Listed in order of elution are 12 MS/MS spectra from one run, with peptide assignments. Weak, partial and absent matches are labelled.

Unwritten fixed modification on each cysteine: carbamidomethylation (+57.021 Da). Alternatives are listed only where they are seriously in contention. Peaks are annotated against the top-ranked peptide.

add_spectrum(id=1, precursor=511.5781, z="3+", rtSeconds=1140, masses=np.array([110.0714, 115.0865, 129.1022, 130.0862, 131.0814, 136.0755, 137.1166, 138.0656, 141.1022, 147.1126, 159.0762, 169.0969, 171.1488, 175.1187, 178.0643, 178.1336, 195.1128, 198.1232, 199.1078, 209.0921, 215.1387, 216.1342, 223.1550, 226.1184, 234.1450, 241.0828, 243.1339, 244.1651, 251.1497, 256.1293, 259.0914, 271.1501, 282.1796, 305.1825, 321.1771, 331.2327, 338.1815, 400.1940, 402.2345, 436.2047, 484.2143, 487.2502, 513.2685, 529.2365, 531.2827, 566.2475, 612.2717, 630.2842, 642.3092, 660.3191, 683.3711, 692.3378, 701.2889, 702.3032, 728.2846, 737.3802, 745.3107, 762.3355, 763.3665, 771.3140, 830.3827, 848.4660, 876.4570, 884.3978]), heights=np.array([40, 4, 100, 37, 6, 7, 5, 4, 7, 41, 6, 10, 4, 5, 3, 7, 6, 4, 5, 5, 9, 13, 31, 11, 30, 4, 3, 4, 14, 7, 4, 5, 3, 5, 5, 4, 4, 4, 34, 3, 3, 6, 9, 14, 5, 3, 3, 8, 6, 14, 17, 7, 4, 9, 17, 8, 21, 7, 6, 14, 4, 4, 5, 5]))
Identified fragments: y1-18 at 129.1022, y1-17 at 130.0862, y1 at 147.1126, y2-18 at 216.1342, y2 at 234.1450, PAS internal at 256.1293, b2 at 271.1501, y3 at 305.1825, b3 at 400.1940, y4 at 402.2345, y5-18 at 513.2685, b4 at 529.2365, y5 at 531.2827, b9^2 at 566.2475, b5-18 at 612.2717, b5 at 630.2842, y6-18 at 642.3092, y6 at 660.3191, b6-17 at 728.2846, b6 at 745.3107
Ranked matches:
1. (carb)-AREETDKEEPASK	0.99

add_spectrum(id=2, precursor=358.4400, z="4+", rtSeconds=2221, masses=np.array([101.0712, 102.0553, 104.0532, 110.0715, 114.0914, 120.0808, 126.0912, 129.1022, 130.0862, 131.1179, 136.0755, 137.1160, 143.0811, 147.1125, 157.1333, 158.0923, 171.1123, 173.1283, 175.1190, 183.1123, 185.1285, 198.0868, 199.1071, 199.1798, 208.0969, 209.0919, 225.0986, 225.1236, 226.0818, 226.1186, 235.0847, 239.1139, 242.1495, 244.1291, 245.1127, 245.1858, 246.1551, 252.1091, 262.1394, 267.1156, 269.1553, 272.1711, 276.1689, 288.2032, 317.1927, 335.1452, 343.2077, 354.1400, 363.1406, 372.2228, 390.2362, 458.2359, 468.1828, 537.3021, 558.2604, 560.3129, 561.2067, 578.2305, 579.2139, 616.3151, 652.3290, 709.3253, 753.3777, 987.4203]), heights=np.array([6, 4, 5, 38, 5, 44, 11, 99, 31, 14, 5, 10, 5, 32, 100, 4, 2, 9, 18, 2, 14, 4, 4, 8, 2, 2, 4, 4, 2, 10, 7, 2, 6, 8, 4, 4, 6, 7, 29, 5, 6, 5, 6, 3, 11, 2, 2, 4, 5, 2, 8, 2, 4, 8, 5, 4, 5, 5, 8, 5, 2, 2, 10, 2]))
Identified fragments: immonium Q at 101.0712, immonium H at 110.0715, immonium F at 120.0808, y1-18 at 129.1022, y1-17 at 130.0862, y1 at 147.1125, a2 at 157.1333, b2 at 185.1285, HT internal at 239.1139, LQ internal at 242.1495, y2-18 at 244.1291, y2-17 at 245.1127, NH internal at 252.1091, y2 at 262.1394, y4^2 at 269.1553, FK internal at 276.1689, HTD internal at 354.1400, y3-18 at 372.2228, y3 at 390.2362, NHTD internal at 468.1828, y4 at 537.3021, y9-17^2 at 558.2604, y5 at 652.3290, y6 at 753.3777
Ranked matches:
1. AILQNHTDFKDK with an M+1 precursor	0.45
2. AILQN(deam)HTDFKDK	0.25
3. AILQ(deam)NHTDFKDK	0.20

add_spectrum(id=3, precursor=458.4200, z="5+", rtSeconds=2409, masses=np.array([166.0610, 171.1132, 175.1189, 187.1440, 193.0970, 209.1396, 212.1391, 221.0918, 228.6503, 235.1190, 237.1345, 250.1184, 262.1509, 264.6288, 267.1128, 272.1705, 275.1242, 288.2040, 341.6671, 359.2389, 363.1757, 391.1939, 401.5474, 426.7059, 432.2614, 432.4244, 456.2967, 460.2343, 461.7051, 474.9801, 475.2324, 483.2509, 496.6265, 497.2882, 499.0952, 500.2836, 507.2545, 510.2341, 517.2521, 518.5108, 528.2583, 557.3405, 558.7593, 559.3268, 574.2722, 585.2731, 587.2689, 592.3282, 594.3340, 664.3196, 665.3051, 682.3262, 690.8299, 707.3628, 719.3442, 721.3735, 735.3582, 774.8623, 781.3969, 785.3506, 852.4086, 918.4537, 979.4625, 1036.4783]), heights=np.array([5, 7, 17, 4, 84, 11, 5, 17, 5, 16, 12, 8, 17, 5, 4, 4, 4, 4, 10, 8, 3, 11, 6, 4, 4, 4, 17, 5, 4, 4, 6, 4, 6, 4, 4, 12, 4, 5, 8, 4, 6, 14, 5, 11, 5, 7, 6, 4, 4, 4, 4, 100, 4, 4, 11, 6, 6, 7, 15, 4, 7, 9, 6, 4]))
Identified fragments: LG internal at 171.1132, y1 at 175.1189, a2 at 193.0970, HV-28 internal at 209.1396, b2 at 221.0918, PH internal at 235.1190, HV internal at 237.1345, y2 at 262.1509, y4^2 at 264.6288, HH internal at 275.1242, y6^2 at 341.6671, b4 at 391.1939, y5 at 585.2731, y6-18 at 664.3196, y6-17 at 665.3051, y6 at 682.3262, y12^2 at 690.8299, y13^2 at 719.3442, y14-18^2 at 774.8623, y7 at 781.3969, b16^2 at 852.4086, y8 at 918.4537
Ranked matches:
1. GYLGPPHQ(deam)GPPMHHVPGHESR	0.90
2. GYLGPPHQGPPMHHVPGHESR with an M+1 precursor	0.10
The extra dalton could be deamidation or an isotope peak.

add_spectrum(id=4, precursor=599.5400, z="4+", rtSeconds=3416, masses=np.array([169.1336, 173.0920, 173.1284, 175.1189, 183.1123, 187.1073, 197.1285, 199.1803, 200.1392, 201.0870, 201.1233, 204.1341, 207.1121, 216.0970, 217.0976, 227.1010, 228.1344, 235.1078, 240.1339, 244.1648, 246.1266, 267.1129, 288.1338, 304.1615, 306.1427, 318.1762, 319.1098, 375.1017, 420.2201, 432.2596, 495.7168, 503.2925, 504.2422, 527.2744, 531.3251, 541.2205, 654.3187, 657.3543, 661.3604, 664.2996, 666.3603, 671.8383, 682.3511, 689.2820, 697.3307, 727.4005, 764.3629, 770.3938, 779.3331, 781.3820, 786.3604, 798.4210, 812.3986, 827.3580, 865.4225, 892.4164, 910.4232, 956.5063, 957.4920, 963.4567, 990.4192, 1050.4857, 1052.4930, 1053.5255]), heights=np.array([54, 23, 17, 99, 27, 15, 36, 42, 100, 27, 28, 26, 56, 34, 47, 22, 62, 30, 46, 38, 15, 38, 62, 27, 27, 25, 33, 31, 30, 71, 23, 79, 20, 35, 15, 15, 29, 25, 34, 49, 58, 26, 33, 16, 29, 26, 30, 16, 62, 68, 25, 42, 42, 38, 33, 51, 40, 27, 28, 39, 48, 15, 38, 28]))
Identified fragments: y1 at 175.1189, y2 at 304.1615, y3 at 432.2596, y4 at 503.2925, y5 at 666.3603, b11^2 at 671.8383, y12-18^2 at 697.3307, y6-17 at 764.3629, y6 at 781.3820, y7-18 at 892.4164, y7 at 910.4232, y8-18 at 963.4567, y9 at 1052.4930
Ranked matches:
1. KSQEKPREIMDAAEDYAKER with an M+1 precursor	0.75
2. KSQ(deam)EKPREIMDAAEDYAKER	0.10
The extra dalton could be deamidation or an isotope peak.

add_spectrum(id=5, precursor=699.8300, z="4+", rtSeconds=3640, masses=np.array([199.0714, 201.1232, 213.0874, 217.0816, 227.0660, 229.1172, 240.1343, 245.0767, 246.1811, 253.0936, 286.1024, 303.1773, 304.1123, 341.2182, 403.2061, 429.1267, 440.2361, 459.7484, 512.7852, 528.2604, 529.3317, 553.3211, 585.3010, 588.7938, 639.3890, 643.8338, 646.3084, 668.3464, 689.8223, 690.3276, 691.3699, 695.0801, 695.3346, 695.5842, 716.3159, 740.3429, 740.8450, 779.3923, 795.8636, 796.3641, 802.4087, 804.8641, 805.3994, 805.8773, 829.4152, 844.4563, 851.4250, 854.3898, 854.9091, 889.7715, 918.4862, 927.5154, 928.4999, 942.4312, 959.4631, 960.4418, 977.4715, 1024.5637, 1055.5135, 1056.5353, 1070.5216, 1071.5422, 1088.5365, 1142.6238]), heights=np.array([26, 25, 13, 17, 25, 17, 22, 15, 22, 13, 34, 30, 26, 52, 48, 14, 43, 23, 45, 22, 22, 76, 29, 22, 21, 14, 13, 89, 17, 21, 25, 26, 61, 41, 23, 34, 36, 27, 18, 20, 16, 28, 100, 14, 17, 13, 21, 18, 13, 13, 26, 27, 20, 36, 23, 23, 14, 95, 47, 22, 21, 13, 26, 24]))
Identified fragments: SI internal at 201.1232, a2 at 217.0816, b2-18 at 227.0660, VE internal at 229.1172, b2 at 245.0767, HD internal at 253.0936, TSD-18 internal at 286.1024, y2 at 303.1773, TSD internal at 304.1123, y6^2 at 403.2061, b4-18 at 429.1267, y3 at 440.2361, y7^2 at 459.7484, y4 at 553.3211, b10-18^2 at 585.3010, y9^2 at 588.7938, y10^2 at 646.3084, y5 at 668.3464, y11^2 at 689.8223, y11^2+i at 690.3276, prec-18^4 at 695.0801, prec-17^4 at 695.3346, prec-17^4+i at 695.5842, b6 at 716.3159, y12^2 at 740.3429, y12^2+i at 740.8450, y13-18^2 at 795.8636, y13-18^2+i at 796.3641, y13^2 at 804.8641, y6 at 805.3994, y7 at 918.4862, b8-18 at 942.4312, b8 at 960.4418, b9-18 at 1070.5216, b9 at 1088.5365
Ranked matches:
1. EDDSIRPFKVETSDEEIHDLHQR with an M+1 precursor	0.90

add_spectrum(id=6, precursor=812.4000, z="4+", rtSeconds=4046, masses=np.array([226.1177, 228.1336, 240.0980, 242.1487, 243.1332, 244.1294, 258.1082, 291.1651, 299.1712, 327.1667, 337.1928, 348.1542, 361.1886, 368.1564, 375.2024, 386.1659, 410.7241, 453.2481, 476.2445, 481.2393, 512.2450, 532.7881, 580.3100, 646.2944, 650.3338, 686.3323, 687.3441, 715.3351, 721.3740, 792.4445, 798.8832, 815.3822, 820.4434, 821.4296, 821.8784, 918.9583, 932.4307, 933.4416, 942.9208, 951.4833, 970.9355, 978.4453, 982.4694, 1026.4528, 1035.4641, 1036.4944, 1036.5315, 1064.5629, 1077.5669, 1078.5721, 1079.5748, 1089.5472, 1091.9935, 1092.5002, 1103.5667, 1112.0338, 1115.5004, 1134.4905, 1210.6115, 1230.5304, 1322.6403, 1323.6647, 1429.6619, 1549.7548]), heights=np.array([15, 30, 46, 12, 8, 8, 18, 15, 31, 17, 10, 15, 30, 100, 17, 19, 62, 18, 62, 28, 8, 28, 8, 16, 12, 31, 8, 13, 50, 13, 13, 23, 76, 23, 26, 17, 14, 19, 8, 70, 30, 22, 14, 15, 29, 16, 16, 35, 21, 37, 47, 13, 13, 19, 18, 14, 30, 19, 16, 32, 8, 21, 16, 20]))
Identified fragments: EI internal at 243.1332, KD internal at 244.1294, b6^2 at 361.1886, b7^2 at 410.7241, b8^2 at 476.2445, b9^2 at 532.7881, b5 at 650.3338, y6 at 686.3323, y12^2 at 715.3351, b6 at 721.3740, a7 at 792.4445, y7 at 815.3822, b7 at 820.4434, b8 at 951.4833, y18^2 at 970.9355, y8 at 978.4453, y19-18^2 at 1026.4528, y19^2 at 1035.4641, b9 at 1064.5629, y20^2 at 1091.9935, y20^2+i at 1092.5002, y9 at 1115.5004, y10 at 1230.5304, y12 at 1429.6619
Ranked matches:
1. NRHEIAVMLLEGGANPDAKDHYEATAMHR	0.90

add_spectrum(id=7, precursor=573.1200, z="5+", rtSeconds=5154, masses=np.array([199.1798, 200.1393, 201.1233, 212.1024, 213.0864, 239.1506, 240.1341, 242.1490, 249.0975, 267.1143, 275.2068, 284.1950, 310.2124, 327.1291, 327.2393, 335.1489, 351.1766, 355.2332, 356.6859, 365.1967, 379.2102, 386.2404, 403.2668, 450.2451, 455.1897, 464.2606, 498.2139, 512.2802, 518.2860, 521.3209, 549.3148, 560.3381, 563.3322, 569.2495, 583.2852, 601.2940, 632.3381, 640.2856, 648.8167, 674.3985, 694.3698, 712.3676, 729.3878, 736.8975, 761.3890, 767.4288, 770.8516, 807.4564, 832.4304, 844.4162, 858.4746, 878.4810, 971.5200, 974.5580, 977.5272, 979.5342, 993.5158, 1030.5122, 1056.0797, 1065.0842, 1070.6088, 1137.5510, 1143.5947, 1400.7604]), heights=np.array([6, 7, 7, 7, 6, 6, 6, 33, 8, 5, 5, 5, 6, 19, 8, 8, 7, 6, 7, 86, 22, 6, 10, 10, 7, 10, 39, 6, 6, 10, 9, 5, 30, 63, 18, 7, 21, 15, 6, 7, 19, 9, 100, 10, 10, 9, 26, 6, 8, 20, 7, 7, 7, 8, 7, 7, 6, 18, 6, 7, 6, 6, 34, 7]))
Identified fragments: IS internal at 201.1233, PN internal at 212.1024, PD internal at 213.0864, b3 at 242.1490, y2 at 275.2068, GLL internal at 284.1950, PIV internal at 310.2124, DPN internal at 327.1291, a4 at 327.2393, NHV internal at 351.1766, b4 at 355.2332, y6-17^2 at 356.6859, y6^2 at 365.1967, LQH internal at 379.2102, y3-17 at 386.2404, y3 at 403.2668, PNDQ internal at 455.1897, VINH internal at 464.2606, y4 at 518.2860, PNDQK internal at 583.2852, y5 at 632.3381, PIVINH internal at 674.3985, y6 at 729.3878, y7 at 844.4162, y9 at 1030.5122, y10 at 1143.5947
Ranked matches:
1. LAGLLQHPDPIVINHVISVDPNDQKK with an M+1 precursor	0.90
Likely co-fragmented peptide: KQEPIKDALMLFQR (3+), giving y3 at 450.2451, y4 at 563.3322, y5 at 694.3698, y6 at 807.4564, y8 at 993.5158

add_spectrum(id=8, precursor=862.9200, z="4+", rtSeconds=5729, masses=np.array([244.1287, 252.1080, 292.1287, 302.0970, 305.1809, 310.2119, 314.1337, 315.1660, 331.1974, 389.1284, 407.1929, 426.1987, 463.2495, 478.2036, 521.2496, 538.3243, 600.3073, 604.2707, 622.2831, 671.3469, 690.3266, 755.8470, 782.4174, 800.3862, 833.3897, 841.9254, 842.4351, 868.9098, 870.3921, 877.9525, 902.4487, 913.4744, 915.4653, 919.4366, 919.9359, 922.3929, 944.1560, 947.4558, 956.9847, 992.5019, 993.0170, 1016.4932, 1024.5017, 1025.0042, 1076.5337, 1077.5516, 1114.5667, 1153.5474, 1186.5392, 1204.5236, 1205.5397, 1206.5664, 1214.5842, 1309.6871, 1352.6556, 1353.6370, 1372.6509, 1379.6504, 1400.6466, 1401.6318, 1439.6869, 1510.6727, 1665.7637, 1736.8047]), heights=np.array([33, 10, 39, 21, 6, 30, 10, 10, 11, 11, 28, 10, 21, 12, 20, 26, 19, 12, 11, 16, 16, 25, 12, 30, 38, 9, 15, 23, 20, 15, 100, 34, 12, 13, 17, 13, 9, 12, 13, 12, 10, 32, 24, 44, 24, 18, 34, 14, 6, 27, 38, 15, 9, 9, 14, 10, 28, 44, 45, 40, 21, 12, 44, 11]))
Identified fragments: b3 at 302.0970, VPL internal at 310.2119, b4 at 389.1284, PEHN internal at 478.2036, y5 at 521.2496, PLVID internal at 538.3243, y13^2 at 690.3266, y14^2 at 755.8470, y9 at 902.4487, y17^2 at 919.4366, y17^2+i at 919.9359, b8 at 922.3929, y10 at 1016.4932, y19^2 at 1024.5017, y19^2+i at 1025.0042, y11 at 1153.5474, b11 at 1204.5236, a13 at 1372.6509, y13 at 1379.6504, b13 at 1400.6466, y14 at 1510.6727
Ranked matches:
1. DADSTEFRPNAPVPLVIDMPEHNPGNLGGTMR with an M+1 precursor	0.90

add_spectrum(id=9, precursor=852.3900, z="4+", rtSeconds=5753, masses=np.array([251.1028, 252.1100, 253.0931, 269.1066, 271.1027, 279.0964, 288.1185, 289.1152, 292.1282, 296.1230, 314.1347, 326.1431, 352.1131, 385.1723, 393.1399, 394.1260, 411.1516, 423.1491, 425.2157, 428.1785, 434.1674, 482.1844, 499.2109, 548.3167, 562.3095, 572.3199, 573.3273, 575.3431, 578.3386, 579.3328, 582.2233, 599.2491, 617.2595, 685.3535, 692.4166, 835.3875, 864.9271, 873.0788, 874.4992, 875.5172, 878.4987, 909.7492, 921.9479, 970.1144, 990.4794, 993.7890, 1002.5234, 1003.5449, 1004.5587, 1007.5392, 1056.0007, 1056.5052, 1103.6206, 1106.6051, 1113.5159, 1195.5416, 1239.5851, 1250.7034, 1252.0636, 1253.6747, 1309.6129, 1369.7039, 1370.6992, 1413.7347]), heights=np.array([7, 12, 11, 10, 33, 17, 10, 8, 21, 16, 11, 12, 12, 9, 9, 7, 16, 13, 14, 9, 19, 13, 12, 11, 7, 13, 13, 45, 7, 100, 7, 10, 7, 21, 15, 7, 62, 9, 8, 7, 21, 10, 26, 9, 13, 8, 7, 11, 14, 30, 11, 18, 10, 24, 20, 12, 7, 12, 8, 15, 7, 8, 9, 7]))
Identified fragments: TDA internal at 288.1185, b3-17 at 296.1230, PTD internal at 314.1347, PTDA internal at 385.1723, NYD internal at 393.1399, b4-17 at 411.1516, b4 at 428.1785, b5-17 at 482.1844, b5 at 499.2109, y4 at 548.3167, y11^2 at 685.3535, y14^2 at 864.9271, y15^2 at 921.9479, y16^2 at 990.4794, y8-18 at 1007.5392, y17^2 at 1056.0007, y17^2+i at 1056.5052, y18^2 at 1113.5159, y10-17 at 1239.5851, y20^2 at 1252.0636, y11 at 1369.7039, y11+i at 1370.6992
Ranked matches:
1. NPTDAYQLNYDMHNPFDICAASYRPIYR with an M+1 precursor	0.70
2. N(deam)PTDAYQLNYDMHNPFDICAASYRPIYR	0.10
3. NPTDAYQ(deam)LNYDMHNPFDICAASYRPIYR	0.10

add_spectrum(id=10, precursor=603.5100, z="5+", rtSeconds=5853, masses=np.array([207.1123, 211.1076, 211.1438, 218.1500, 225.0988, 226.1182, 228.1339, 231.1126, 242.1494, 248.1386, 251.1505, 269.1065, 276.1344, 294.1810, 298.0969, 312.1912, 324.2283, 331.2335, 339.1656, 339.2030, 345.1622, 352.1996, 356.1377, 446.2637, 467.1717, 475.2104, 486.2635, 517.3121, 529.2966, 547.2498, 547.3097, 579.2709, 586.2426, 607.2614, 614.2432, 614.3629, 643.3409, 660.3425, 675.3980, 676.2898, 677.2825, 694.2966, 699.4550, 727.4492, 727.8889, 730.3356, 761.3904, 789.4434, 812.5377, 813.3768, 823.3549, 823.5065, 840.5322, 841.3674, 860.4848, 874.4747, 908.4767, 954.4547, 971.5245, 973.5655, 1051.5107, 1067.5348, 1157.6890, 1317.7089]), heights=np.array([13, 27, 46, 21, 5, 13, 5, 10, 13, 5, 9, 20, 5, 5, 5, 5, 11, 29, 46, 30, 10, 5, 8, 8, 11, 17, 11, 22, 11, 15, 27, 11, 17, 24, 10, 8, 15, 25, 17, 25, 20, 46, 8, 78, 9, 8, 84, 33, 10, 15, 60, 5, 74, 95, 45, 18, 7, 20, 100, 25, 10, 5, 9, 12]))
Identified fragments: b2-18 at 211.1076, y2 at 218.1500, y3 at 331.2335, b3-18 at 339.1656, TLH internal at 352.1996, MHS internal at 356.1377, y4 at 446.2637, y5-18 at 529.2966, y5 at 547.3097, b5-18 at 607.2614, y6 at 675.3980, b6-18 at 694.2966, y13^2 at 727.8889, y7 at 789.4434, b7-18 at 841.3674, y8 at 860.4848, y16^2 at 908.4767, y9 at 973.5655, b9-18 at 1051.5107, y11 at 1157.6890, y12 at 1317.7089
Ranked matches:
1. EVQMHSFPLQ(deam)FTLHCALLANKTDLAK	0.70
2. EVQMHSFPLQFTLHCALLANKTDLAK with an M+1 precursor	0.20

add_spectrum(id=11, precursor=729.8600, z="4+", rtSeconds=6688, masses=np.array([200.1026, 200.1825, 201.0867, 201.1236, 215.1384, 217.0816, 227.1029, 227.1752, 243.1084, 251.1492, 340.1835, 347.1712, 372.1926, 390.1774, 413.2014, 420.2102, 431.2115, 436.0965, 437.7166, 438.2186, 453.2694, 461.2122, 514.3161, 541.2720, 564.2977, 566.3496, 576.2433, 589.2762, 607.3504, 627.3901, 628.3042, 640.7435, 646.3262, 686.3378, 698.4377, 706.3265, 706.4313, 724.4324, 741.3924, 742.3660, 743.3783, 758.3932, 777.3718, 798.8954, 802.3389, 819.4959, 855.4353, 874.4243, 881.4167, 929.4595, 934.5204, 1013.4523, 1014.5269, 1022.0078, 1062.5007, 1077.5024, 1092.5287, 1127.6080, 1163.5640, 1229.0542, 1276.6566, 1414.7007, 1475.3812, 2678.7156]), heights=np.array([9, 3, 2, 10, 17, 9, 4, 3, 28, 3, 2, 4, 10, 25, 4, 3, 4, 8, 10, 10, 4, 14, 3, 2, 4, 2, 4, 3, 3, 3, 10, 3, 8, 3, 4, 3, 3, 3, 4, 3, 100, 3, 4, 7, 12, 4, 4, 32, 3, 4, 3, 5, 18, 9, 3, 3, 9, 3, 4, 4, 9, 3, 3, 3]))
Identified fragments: b2 at 215.1384, b4-18 at 413.2014, b4 at 431.2115, y4 at 541.2720, y5 at 628.3042, y6 at 741.3924, y17^2 at 1022.0078, y18-17^2 at 1077.5024, y9 at 1092.5287, y10 at 1163.5640, y11 at 1276.6566
Ranked matches:
1. TLTDISNQWDNTLHLASTYLSHQEK with an M+1 precursor	0.75
2. TLTDISN(deam)QWDNTLHLASTYLSHQEK	0.05
3. TLTDISNQ(deam)WDNTLHLASTYLSHQEK	0.05

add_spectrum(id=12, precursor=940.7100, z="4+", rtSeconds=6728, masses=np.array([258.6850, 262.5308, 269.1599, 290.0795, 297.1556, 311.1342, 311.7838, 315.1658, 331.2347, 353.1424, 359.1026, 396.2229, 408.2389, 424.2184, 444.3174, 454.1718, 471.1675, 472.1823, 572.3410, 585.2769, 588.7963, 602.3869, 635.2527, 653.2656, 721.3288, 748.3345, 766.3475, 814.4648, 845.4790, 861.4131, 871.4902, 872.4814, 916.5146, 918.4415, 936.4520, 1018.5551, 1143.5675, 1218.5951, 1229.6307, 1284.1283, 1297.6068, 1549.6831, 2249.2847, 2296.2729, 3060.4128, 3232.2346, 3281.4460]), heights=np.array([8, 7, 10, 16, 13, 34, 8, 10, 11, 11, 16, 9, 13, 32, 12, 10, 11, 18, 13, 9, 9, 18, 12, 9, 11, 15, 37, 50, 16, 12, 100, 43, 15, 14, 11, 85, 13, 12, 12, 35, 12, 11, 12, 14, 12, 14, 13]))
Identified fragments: b2 at 290.0795, IGGS internal at 315.1658, y3 at 331.2347, b3-18 at 359.1026, y4 at 444.3174, b4-18 at 472.1823, y6 at 602.3869, b5-18 at 635.2527, b5 at 653.2656, b6-18 at 748.3345, b6 at 766.3475, y8 at 814.4648, b7-18 at 861.4131, y9 at 871.4902, b8-18 at 918.4415, b8 at 936.4520, y10 at 1018.5551, y24^2 at 1284.1283
Ranked matches:
1. ECSIYLIGGSIPEEDAGKLYN(deam)TCAVFGPDGTLLAK	0.90

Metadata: Sample origin: Homo sapiens. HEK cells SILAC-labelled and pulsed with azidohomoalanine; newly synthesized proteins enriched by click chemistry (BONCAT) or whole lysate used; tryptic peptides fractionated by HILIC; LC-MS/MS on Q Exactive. The sample: material: cultured cells; fraction: HILIC fraction 14. The digestion used trypsin. Dissociation method: HCD.